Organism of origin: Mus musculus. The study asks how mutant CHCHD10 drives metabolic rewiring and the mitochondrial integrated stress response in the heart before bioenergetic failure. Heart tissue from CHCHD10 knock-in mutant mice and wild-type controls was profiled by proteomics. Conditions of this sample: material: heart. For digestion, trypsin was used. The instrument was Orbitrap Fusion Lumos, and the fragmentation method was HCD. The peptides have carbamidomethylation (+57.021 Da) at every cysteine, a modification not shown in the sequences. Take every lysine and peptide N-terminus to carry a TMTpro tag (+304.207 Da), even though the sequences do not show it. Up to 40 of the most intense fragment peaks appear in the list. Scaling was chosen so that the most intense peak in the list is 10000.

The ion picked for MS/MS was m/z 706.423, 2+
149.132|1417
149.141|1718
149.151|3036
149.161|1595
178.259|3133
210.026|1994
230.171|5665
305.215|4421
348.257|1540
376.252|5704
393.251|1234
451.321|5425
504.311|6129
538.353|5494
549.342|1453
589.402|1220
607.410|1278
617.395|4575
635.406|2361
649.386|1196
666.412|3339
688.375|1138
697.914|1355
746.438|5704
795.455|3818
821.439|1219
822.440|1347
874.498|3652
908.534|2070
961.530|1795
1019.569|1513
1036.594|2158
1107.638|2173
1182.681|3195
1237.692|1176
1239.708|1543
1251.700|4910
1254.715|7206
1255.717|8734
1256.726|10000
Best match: AQLEQSK - 0.99
Matched intensity: 48%
Bonds covered: 6 of 6
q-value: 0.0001
Neutral mass: 1410.831 Da
Assigned peaks:
149.132|1417 ?
149.141|1718 ?
149.151|3036 ?
149.161|1595 ?
178.259|3133 ?
210.026|1994 ?
230.171|5665 ?
305.215|4421 intact tag
348.257|1540 a_1
376.252|5704 b_1
393.251|1234 ?
451.321|5425 y_1
504.311|6129 b_2
538.353|5494 y_2
549.342|1453 ?
589.402|1220 a_3
607.410|1278 ?
617.395|4575 b_3
635.406|2361 ?
649.386|1196 y_3-NH3
666.412|3339 y_3
688.375|1138 ?
697.914|1355 precursor-NH3^2
746.438|5704 b_4
795.455|3818 y_4
821.439|1219 ?
822.440|1347 ?
874.498|3652 b_5
908.534|2070 y_5
961.530|1795 b_6
1019.569|1513 y_6-NH3
1036.594|2158 y_6
1107.638|2173 ?
1182.681|3195 ?
1237.692|1176 ?
1239.708|1543 ?
1251.700|4910 ?
1254.715|7206 ?
1255.717|8734 ?
1256.726|10000 ?